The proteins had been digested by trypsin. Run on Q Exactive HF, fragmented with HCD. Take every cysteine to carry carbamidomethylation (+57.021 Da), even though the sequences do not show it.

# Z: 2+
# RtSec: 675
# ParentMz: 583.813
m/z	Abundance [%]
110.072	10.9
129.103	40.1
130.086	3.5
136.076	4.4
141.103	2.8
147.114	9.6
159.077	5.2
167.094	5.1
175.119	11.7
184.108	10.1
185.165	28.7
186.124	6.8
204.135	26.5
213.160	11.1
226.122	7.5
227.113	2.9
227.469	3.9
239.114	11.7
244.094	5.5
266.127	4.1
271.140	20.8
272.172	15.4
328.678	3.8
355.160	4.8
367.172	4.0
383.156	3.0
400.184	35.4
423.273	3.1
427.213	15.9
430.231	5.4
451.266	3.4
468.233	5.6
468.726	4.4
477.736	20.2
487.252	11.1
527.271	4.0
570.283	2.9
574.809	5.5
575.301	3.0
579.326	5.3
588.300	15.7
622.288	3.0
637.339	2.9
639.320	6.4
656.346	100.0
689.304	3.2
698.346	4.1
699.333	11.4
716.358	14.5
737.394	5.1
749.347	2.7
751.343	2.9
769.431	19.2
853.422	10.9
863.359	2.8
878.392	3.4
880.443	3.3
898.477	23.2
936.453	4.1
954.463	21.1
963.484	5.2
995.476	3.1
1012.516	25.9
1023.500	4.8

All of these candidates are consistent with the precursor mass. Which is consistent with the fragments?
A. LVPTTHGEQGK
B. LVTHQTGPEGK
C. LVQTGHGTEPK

LVTHQTGPEGK, labeled B.

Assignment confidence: very high
Explained peaks: 129.103 (y1-H2O), 185.165 (a2), 204.135 (y2), 954.463 (y9), 477.736 (y9²⁺), 427.213 (y8²⁺), 588.300 (y6), 716.358 (y7), 699.333 (y7-NH3), 487.252 (y5), 213.160 (b2), 110.072 (imm(H)), 853.422 (y8), 147.114 (y1), 186.124 (y2-H2O), 574.809 (p-H2O²⁺), 430.231 (y4), 579.326 (b5), 963.484 (b9), 737.394 (b7), 698.346 (y7-H2O), 936.453 (y9-H2O), 367.172 (THQ internal), 527.271 (y10²⁺), 130.086 (y1-NH3), 451.266 (b4), 423.273 (a4), 575.301 (p-NH3²⁺)